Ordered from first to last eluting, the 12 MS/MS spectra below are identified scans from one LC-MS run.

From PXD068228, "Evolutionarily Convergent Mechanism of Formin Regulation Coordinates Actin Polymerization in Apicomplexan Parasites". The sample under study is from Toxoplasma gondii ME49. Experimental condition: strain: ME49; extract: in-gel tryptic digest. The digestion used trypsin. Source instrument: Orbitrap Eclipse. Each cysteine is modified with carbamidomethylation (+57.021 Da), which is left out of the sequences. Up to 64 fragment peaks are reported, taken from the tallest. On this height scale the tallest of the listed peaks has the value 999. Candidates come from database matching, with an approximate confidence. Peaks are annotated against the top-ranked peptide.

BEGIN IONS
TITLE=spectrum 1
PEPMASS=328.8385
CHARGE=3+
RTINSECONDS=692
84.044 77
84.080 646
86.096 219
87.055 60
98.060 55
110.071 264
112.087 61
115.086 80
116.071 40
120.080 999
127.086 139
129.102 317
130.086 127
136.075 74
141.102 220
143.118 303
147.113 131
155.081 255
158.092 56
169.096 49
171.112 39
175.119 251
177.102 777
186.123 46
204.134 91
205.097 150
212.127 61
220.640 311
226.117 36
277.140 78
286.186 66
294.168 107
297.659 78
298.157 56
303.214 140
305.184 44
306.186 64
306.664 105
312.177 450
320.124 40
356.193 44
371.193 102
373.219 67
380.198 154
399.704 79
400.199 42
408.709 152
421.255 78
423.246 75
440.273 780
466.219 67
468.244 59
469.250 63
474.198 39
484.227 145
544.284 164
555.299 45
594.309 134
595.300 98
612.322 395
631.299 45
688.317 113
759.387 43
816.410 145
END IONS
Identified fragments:
  84.080 Imm-K-NH3
  110.071 Imm-H
  112.087 Imm-R-NH3
  120.080 Imm-F
  127.086 int. PG-CO
  129.102 y1-H2O
  130.086 y1-NH3
  141.102 a2
  147.113 y1
  155.081 int. PG
  169.096 b2
  177.102 int. GF-CO
  205.097 int. GF
  212.127 y3-NH3++
  220.640 y3++
  226.117 b3
  286.186 y2-NH3
  294.168 int. HR
  297.659 y5-H2O++
  303.214 y2
  306.664 y5++
  320.124 int. FGD
  371.193 y6-H2O++
  380.198 y6++
  399.704 y7-H2O++
  400.199 y7-NH3++
  408.709 y7++
  423.246 y3-NH3
  440.273 y3
  466.219 int. GDHR
  474.198 int. PGFGD
  555.299 y4
  594.309 y5-H2O
  595.300 y5-NH3
  612.322 y5
  759.387 y6
  816.410 y7
Plausible peptides:
* APGFGDHRK | almost certain
Matched intensity: 72%

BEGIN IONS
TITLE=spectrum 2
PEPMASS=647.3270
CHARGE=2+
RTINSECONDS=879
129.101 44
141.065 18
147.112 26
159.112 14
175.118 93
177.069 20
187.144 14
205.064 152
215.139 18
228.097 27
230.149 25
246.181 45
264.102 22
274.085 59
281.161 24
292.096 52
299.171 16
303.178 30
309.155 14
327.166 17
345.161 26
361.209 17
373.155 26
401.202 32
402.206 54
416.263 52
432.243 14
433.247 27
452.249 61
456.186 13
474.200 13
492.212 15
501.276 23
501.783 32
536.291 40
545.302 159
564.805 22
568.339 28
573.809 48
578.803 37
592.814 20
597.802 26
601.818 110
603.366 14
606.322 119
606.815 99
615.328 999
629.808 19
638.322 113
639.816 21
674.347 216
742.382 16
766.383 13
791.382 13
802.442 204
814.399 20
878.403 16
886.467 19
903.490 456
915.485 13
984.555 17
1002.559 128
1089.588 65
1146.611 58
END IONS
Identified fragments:
  141.065 b2-CH4SO
  175.118 y1
  177.069 a2
  205.064 b2
  228.097 b3-CH4SO
  230.149 int. TK
  264.102 a3
  274.085 b3-H2O
  292.096 b3
  303.178 y2
  327.166 b4-CH4SO
  373.155 b4-H2O
  416.263 y3
  452.249 y7++
  474.200 b5-H2O
  492.212 b5
  501.783 y8++
  536.291 y9-H2O++
  545.302 y4
  564.805 y10-H2O++
  573.809 y10++
  615.328 precursor-CH4SO++
  638.322 precursor-H2O++
  674.347 y5
  802.442 y6
  814.399 b8-CH4SO
  886.467 y7-NH3
  903.490 y7
  984.555 y8-H2O
  1002.559 y8
  1089.588 y9
  1146.611 y10
Plausible peptides:
* M(ox)GSVTKEELQR | almost certain
Matched intensity: 77%

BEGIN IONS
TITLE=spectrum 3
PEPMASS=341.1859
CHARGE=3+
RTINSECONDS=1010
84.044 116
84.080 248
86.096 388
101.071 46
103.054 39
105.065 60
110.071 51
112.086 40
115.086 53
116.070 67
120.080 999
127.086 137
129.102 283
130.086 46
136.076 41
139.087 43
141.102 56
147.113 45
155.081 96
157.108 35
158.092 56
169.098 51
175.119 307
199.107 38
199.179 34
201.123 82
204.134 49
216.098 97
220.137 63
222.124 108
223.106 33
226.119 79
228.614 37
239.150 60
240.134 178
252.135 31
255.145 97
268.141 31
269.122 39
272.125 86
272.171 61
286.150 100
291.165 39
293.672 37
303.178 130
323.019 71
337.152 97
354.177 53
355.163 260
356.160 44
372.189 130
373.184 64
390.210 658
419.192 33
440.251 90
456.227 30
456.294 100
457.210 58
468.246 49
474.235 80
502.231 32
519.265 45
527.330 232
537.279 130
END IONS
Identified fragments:
  84.044 Imm-Q-NH3
  84.080 Imm-K-NH3
  86.096 Imm-L/I
  101.071 a1
  112.086 Imm-R-NH3
  120.080 b2-H2O++
  157.108 y1-H2O
  158.092 y1-NH3
  175.119 y1
  216.098 int. SQ
  239.150 b2-H2O
  240.134 b2-NH3
  286.150 y2-NH3
  303.178 y2
  354.177 b3-H2O
  355.163 b3-NH3
  372.189 b3
  373.184 y3-NH3
  390.210 y3
  468.246 b4-NH3
  519.265 y4-H2O
  537.279 y4
Plausible peptides:
* QKDIFSQR | almost certain
Matched intensity: 59%

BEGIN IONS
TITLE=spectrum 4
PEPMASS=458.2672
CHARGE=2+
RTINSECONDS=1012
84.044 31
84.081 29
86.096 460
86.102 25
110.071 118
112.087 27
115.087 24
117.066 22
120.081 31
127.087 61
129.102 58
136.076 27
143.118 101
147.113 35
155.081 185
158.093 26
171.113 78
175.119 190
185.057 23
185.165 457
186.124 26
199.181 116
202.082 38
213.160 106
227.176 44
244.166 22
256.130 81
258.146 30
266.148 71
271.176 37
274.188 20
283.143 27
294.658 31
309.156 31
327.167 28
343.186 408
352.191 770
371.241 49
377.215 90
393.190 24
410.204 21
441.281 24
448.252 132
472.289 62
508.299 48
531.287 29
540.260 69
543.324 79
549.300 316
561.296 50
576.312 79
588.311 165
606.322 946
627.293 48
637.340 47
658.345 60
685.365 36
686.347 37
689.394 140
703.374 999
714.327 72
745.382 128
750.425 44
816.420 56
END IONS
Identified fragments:
  86.096 Imm-L/I
  112.087 Imm-R-NH3
  127.087 int. PG-CO
  155.081 int. PG
  158.093 y1-NH3
  175.119 y1
  185.165 a2
  213.160 b2
  256.130 int. PGT
  266.148 y5-H2O++
  294.658 y6-H2O++
  327.167 int. PGTA
  343.186 y7-H2O++
  352.191 y7++
  377.215 y3
  448.252 y4
  531.287 y5-H2O
  549.300 y5
  588.311 y6-H2O
  606.322 y6
  685.365 y7-H2O
  686.347 y7-NH3
  703.374 y7
Plausible peptides:
* LVPGTATTR | almost certain
Matched intensity: 73%
Probably mixed in: VASDAPLSR, charge 2, m/z 458.25; its peaks: b2 171.113, b3 258.146, y4 472.289, y5 543.324, y7 745.382, y8 816.420

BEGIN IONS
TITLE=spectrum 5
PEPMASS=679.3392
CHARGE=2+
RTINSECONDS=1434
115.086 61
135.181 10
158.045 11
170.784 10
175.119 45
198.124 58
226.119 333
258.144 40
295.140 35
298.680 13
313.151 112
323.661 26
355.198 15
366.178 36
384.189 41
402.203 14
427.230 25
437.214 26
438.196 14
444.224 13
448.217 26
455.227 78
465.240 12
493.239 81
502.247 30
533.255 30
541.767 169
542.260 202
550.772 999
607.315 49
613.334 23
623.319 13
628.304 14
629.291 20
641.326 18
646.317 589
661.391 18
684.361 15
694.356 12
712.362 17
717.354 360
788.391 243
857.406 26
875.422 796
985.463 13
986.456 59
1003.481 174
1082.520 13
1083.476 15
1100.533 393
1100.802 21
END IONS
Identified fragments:
  175.119 y1
  198.124 int. PQ-CO
  226.119 int. PQ
  258.144 b3
  295.140 int. PQS-H2O
  313.151 int. PQS
  355.198 b4
  384.189 int. PQSA
  448.217 y4
  455.227 int. PQSAA
  493.239 y10-H2O++
  502.247 y10++
  541.767 y11-H2O++
  542.260 y11-NH3++
  550.772 y11++
  607.315 y12++
  613.334 a7
  623.319 b7-H2O
  628.304 y6-H2O
  629.291 y6-NH3
  641.326 b7
  646.317 y6
  694.356 b8-H2O
  712.362 b8
  717.354 y7
  788.391 y8
  857.406 y9-H2O
  875.422 y9
  985.463 y10-H2O
  986.456 y10-NH3
  1003.481 y10
  1082.520 y11-H2O
  1100.533 y11
Plausible peptides:
* SGLPQSAAPTGSER | almost certain
Matched intensity: 93%

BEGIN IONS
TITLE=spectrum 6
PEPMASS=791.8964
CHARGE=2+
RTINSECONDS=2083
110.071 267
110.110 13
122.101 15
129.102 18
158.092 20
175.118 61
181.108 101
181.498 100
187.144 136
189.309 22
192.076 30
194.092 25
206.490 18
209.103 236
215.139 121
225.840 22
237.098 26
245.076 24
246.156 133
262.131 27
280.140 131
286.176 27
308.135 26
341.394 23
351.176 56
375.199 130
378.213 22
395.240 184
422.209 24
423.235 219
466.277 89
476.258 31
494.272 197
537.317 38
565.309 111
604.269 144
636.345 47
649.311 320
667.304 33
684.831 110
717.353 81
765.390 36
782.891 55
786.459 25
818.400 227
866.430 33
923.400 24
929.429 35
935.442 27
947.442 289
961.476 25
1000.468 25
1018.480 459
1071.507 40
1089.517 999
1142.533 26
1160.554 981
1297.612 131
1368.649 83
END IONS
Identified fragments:
  110.071 Imm-H
  158.092 y1-NH3
  175.118 y1
  181.108 int. AH-CO
  187.144 a2
  209.103 int. AH
  215.139 b2
  245.076 int. DE
  246.156 y2
  280.140 int. AHA
  286.176 b3
  351.176 int. AHAA
  375.199 y3
  395.240 a4
  423.235 b4
  466.277 a5
  476.258 b5-H2O
  494.272 b5
  537.317 a6
  565.309 b6
  604.269 y6
  636.345 b7
  649.311 y13++
  684.831 y14++
  717.353 y7
  765.390 b8
  782.891 precursor-H2O++
  818.400 y8
  866.430 b9
  929.429 y9-H2O
  947.442 y9
  1000.468 y10-H2O
  1018.480 y10
  1071.507 y11-H2O
  1089.517 y11
  1160.554 y12
  1297.612 y13
  1368.649 y14
Plausible peptides:
* TLAHAAAETLGGDEAR | almost certain
Matched intensity: 92%

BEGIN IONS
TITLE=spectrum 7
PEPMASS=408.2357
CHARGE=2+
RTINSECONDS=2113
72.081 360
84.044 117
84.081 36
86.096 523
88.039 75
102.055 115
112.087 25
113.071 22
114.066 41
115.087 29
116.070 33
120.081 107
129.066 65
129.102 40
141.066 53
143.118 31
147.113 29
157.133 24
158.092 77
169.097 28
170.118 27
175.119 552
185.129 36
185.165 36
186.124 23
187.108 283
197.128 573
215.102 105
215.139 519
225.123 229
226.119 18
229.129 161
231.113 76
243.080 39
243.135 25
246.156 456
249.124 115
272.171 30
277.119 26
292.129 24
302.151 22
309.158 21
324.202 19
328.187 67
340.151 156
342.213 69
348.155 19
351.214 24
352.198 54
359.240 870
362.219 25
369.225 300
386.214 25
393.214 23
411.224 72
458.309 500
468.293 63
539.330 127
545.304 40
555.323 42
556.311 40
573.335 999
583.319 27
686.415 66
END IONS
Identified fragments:
  72.081 Imm-V
  84.044 Imm-E-H2O
  86.096 Imm-L/I
  88.039 Imm-D
  102.055 a1
  112.087 Imm-R-NH3
  157.133 int. IA-CO
  158.092 y1-NH3
  175.119 y1
  185.129 int. IA
  187.108 int. DV-CO
  215.102 int. DV
  215.139 a2
  225.123 b2-H2O
  229.129 y2-NH3
  243.135 b2
  246.156 y2
  328.187 int. LDV
  340.151 b3-H2O
  342.213 y3-NH3
  359.240 y3
  458.309 y4
  555.323 y5-H2O
  556.311 y5-NH3
  573.335 y5
  686.415 y6
Plausible peptides:
* ELDVIAR | almost certain
Matched intensity: 73%
Probably mixed in: EFAVPPR, charge 2, m/z 408.22; its peaks: y2 272.171, b2 277.119, b3 348.155, y3 369.225, y4 468.293, y5 539.330

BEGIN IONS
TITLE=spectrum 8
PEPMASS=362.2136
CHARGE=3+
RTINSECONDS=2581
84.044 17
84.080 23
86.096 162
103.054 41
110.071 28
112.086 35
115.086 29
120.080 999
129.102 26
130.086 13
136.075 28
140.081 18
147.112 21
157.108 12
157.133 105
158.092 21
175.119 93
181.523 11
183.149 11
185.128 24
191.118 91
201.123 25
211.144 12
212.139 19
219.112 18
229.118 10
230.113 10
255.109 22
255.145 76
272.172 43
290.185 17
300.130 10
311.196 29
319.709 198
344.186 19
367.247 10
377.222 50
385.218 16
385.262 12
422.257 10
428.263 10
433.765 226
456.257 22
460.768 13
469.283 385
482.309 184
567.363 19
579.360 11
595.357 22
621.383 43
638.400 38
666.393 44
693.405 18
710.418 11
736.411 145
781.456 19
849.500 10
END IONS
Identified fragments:
  86.096 Imm-L/I
  112.086 Imm-R-NH3
  120.080 Imm-F
  157.108 y1-H2O
  157.133 int. AI-CO
  158.092 y1-NH3
  175.119 y1
  183.149 int. PL-CO
  185.128 int. AI
  191.118 a2
  201.123 int. ID-CO
  211.144 int. PL
  219.112 b2
  229.118 int. ID
  255.145 y2-NH3
  272.172 y2
  311.196 y5-NH3++
  319.709 y5++
  367.247 y3-H2O
  377.222 y6++
  385.218 int. IDR
  433.765 y7++
  456.257 int. AIDR
  460.768 y8-NH3++
  469.283 y8++
  482.309 y4
  621.383 y5-NH3
  736.411 y6-NH3
  849.500 y7-NH3
Plausible peptides:
* FAIDRPLPR | almost certain
Matched intensity: 84%

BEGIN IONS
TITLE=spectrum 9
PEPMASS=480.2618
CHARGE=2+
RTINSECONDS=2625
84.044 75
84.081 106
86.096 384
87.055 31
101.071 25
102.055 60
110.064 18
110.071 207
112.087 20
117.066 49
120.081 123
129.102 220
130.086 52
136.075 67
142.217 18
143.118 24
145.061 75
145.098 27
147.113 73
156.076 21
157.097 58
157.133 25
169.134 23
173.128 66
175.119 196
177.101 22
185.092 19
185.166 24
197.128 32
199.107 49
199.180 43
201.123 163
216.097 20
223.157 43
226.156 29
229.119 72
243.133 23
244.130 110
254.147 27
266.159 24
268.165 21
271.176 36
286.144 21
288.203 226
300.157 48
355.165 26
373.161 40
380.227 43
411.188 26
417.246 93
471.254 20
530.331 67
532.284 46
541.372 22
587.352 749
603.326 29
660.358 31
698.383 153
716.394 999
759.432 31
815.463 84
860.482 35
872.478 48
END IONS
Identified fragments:
  84.044 Imm-E-H2O
  86.096 Imm-L/I
  102.055 Imm-E
  112.087 Imm-R-NH3
  117.066 a2
  129.102 int. GV-CO
  145.061 b2
  157.097 int. GV
  175.119 y1
  201.123 int. VE-CO
  229.119 int. VE
  243.133 int. LE
  244.130 b3
  271.176 y2-NH3
  288.203 y2
  300.157 int. EGL
  355.165 b4-H2O
  417.246 y3
  471.254 precursor-H2O++
  530.331 y4
  587.352 y5
  698.383 y6-H2O
  716.394 y6
  815.463 y7
  872.478 y8
Plausible peptides:
* SGVEGLEIR | almost certain
Matched intensity: 72%

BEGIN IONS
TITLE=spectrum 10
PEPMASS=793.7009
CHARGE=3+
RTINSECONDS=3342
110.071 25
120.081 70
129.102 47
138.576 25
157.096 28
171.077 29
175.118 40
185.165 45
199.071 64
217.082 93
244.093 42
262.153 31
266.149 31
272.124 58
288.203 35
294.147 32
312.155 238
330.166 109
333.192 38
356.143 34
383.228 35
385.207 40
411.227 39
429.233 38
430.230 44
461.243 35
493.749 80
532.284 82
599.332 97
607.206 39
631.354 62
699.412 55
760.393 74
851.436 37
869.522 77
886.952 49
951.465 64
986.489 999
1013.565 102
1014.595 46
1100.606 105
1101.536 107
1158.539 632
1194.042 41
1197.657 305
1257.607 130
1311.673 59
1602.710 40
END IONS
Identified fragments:
  120.081 Imm-F
  129.102 y1-H2O
  244.093 b3
  430.230 y4
  599.332 y12++
  607.206 b6
  699.412 y6
  851.436 y17++
  869.522 y8
  886.952 y18++
  951.465 y19++
  1013.565 y10
  1100.606 y11
  1197.657 y12
Plausible peptides:
* GGESM(ox)EAGDFANPSGSGILRPEGK | highly likely
Matched intensity: 24%

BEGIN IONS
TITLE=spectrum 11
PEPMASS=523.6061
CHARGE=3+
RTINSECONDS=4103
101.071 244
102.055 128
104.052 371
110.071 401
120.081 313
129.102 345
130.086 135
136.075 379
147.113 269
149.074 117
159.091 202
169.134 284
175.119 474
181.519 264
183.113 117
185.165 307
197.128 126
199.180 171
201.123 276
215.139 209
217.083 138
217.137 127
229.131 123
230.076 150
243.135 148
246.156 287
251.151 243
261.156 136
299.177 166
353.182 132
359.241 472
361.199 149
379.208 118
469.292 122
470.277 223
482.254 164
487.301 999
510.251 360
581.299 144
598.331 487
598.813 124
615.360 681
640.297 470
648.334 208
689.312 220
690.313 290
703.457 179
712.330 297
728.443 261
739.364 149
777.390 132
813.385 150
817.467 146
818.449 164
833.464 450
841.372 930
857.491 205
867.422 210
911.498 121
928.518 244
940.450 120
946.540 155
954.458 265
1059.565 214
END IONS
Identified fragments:
  101.071 Imm-Q
  102.055 Imm-E
  104.052 Imm-M
  110.071 Imm-H
  175.119 y1
  215.139 int. EL-CO
  229.131 y2-NH3
  243.135 int. EL
  246.156 y2
  251.151 int. LH
  359.241 y3
  379.208 int. QLH
  469.292 y4-H2O
  470.277 y4-NH3
  482.254 a4
  487.301 y4
  510.251 b4
  598.331 y5-NH3
  598.813 y10++
  615.360 y5
  712.330 b6
  728.443 y6
  841.372 b7
  857.491 y7
  911.498 y8-NH3
  928.518 y8
  954.458 b8
  1059.565 y9
Plausible peptides:
* MQLHMAELQQLAR | almost certain
Matched intensity: 54%

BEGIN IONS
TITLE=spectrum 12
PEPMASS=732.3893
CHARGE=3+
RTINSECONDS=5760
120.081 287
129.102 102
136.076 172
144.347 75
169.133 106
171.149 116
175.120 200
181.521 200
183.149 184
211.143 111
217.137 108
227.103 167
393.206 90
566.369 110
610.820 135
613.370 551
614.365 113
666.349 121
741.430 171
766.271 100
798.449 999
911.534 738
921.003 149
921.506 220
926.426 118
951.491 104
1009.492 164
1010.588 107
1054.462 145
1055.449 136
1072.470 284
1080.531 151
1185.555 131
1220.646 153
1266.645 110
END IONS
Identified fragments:
  175.120 y1
  227.103 int. PE
  613.370 y5
  741.430 y6
  798.449 y7
  911.534 y8
  1054.462 b10-H2O
  1055.449 b10-NH3
  1072.470 b10
  1185.555 b11
Plausible peptides:
* WATENGNLGELVLGQPEVLR | highly likely
Matched intensity: 51%